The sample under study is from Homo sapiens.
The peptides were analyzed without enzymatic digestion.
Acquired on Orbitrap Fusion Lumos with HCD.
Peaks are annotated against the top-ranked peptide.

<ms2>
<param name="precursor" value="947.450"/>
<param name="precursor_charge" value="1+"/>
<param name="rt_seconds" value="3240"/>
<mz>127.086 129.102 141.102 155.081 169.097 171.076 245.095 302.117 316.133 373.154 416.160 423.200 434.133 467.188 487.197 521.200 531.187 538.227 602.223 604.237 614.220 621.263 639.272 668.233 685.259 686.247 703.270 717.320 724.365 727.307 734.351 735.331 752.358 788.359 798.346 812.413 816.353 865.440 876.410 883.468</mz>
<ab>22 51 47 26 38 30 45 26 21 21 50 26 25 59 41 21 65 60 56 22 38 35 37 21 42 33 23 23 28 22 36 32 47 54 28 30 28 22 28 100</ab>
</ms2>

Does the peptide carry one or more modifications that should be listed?
Yes, the peptide carries oxidation on M3.

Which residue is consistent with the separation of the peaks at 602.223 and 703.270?
The residue mass of threonine (T) is 101.048, which matches the gap of 101.047.

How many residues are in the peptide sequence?
Residue count: 9.

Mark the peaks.
141.102 a2+
169.097 b2+
302.117 internal PM(+15.99)G
316.133 b3+
373.154 b4+
416.160 internal PM(+15.99)GN
423.200 b5-CH4SO+
434.133 internal M(+15.99)GND
487.197 b5+
531.187 internal PM(+15.99)GND
538.227 b6-CH4SO+
602.223 b6+
639.272 b7-CH4SO+
685.259 b7-H2O+
686.247 b7-NH3+
703.270 b7+
752.358 b8-CH4SO+
788.359 a8+
798.346 b8-H2O+
812.413 y8-CH4SO+
816.353 b8+
876.410 y8+

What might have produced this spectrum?
APM(+15.99)GNDTIL (confidence 0.99)

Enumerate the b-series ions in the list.
b2, b3, b4, b5, b6, b7 and b8.